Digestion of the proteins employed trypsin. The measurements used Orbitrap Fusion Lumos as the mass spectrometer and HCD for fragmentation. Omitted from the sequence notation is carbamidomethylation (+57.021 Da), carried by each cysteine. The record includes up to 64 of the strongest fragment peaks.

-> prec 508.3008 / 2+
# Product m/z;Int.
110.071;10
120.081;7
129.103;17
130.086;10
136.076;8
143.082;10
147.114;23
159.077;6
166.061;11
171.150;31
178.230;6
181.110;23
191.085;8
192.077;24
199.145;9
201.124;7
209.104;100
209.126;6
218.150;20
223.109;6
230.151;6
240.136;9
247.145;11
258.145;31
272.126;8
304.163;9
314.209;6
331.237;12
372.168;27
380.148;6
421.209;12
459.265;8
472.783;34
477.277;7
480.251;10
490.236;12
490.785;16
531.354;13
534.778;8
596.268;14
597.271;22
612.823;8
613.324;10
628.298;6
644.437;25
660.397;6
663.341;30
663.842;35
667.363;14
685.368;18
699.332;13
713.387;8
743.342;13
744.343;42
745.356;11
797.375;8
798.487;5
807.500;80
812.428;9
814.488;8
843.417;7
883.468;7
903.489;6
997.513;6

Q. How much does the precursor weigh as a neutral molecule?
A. M = (m/z − 1.00728) × 2 = 1014.587 Da.

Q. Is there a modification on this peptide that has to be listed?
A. Modifications to report: none.

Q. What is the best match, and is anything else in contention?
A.
1) AHYITVIAK	almost certain

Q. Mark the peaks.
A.
110.071 → imm H
129.103 → y1-H2O
130.086 → y1-NH3
136.076 → imm Y
147.114 → y1
181.110 → a2
201.124 → y2-NH3
209.104 → b2
218.150 → y2
314.209 → y3-NH3
331.237 → y3
372.168 → b3
472.783 → y8²⁺
531.354 → y5
644.437 → y6
667.363 → b6-H2O
685.368 → b6
807.500 → y7

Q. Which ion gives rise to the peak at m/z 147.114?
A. The identity of the m/z 147.114 peak is y1: the last residue (K), charge 1+.

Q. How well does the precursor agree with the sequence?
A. From the calculated m/z, 508.3004, an error of +0.8 ppm follows.